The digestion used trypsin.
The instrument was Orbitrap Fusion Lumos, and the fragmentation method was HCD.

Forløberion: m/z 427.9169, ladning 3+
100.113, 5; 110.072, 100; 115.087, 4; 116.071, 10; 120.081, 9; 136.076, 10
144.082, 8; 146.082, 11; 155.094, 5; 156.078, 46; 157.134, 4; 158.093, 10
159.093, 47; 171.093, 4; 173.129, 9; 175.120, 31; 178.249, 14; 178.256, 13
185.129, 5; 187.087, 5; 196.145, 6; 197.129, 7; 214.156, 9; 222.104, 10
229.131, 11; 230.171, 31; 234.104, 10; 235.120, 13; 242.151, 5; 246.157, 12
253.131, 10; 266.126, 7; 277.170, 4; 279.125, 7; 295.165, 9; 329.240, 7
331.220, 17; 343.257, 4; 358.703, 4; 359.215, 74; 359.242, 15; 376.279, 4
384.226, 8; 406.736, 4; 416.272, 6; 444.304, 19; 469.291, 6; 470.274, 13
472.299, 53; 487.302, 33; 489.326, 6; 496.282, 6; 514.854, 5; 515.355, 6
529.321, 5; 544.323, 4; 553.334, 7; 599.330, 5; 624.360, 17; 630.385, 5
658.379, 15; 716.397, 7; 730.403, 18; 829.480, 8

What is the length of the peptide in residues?
8 residues long.

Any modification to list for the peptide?
Yes, it bears a TMT 6/10/11-plex tag on the N-terminus.

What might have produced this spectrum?
(+229.16)-EIWHQIAR
P(correct): 0.99

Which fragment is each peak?
110.07: imm H, 359.22: b1, 472.30: b2, 159.09: imm W, 487.30: y4, 175.12: y1, 230.17: whole tag, 444.30: a2, 624.36: y5, 331.22: a1, 359.24: y3, 658.38: b3, 470.27: y4-NH3, 246.16: y2, 229.13: y2-NH3, 158.09: y1-NH3, 214.16: internal QI-CO, 266.13: internal HQ, 469.29: y4-H2O, 185.13: internal IA, 630.39: a3, 242.15: internal QI, 157.13: internal IA-CO

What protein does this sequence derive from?
NMT1/THI5 like domain protein (Dhaf_1920, B8FR45), residues 308 to 315.

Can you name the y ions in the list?
y1, y2, y3, y4 and y5.

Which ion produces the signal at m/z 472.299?
That's b2 at m/z 472.299, in other words the first 2 residues (EI), charge 1+.

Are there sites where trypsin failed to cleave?
None were missed.